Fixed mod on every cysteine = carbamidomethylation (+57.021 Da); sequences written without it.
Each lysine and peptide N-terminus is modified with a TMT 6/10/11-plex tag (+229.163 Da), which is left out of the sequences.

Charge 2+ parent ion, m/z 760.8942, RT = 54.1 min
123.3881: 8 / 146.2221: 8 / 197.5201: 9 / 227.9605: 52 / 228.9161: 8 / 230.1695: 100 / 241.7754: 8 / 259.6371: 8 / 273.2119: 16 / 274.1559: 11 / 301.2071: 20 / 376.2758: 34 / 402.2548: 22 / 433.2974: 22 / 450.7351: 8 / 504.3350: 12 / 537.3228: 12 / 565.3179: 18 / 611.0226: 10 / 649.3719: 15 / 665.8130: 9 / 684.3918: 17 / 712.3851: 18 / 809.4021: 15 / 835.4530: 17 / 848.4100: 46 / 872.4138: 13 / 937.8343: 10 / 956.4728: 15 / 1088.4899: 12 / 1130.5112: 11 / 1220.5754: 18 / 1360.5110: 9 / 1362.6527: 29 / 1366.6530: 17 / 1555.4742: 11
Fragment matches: y1 at 376.2758 | y2 at 433.2974 | y4 at 649.3719 | y5 at 809.4021 | y6 at 956.4728 | y8 at 1220.5754 | b1 at 301.2071 | b2 at 402.2548 | b3 at 565.3179 | b4 at 712.3851 | b5 at 872.4138 | b7 at 1088.4899 | a1 at 273.2119 | a3 at 537.3228 | a4 at 684.3918 | cleaved tag at 230.1695
Top hit: ATYFCSEGK (confident, 99%)
Modifications: only the fixed ones | Chemical formula: C62[13C]8H107N13[15N]2O20S | Calculated mass: 1519.7747 Da | Precursor error: -0.5 ppm | Cleavages seen: 7 of 8 | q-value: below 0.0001 | Neutral mass: 1519.774 Da | Order not fixed by the main ion series: S6-E7

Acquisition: Material from Drosophila melanogaster was analysed. The proteins had been digested by trypsin. Fragment spectra were generated by HCD and measured on Orbitrap Fusion.